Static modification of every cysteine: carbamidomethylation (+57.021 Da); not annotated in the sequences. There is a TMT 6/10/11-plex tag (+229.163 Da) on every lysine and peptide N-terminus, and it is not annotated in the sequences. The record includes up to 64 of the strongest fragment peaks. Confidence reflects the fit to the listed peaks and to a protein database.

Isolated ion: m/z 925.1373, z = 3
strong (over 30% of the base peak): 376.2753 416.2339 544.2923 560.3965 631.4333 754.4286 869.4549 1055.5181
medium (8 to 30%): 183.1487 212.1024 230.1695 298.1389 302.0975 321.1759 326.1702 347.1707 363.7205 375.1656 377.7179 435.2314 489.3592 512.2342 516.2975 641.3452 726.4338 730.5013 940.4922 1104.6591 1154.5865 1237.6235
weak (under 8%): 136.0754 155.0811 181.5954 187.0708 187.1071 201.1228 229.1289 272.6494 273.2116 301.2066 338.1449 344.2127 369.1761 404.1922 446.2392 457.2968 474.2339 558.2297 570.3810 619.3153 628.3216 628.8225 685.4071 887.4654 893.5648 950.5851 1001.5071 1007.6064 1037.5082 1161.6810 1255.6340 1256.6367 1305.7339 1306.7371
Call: NILDSDNYSPIPVTSEEMYK
Confidence in the match: 0.90
Mass error: -1.2 ppm
Explained intensity: 22%
Bond coverage: 7 of 19
From protein: Exocyst complex component (EXOC6B, A0A0B8S087)
Explained peaks: [(376.2753, "y1"), (869.4549, "b6-H2O"), (754.4286, "b5-H2O"), (230.1695, "tag ion"), (685.4071, "b4"), (457.2968, "b2"), (136.0754, "imm. Y"), (887.4654, "b6"), (570.3810, "b3"), (1001.5071, "b7"), (344.2127, "b1")]

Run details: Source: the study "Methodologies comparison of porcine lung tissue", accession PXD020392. Taxon: Sus scrofa domesticus. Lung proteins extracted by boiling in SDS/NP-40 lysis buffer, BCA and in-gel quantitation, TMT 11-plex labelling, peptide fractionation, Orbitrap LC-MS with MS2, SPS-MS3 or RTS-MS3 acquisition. Sample details: material: lung tissue; tmt mix: control and hydrogen sulfide inhalation lung samples; fraction: fraction 4. Proteins were subjected to digestion with trypsin. Note that the data were acquired on Orbitrap Fusion Lumos with HCD fragmentation.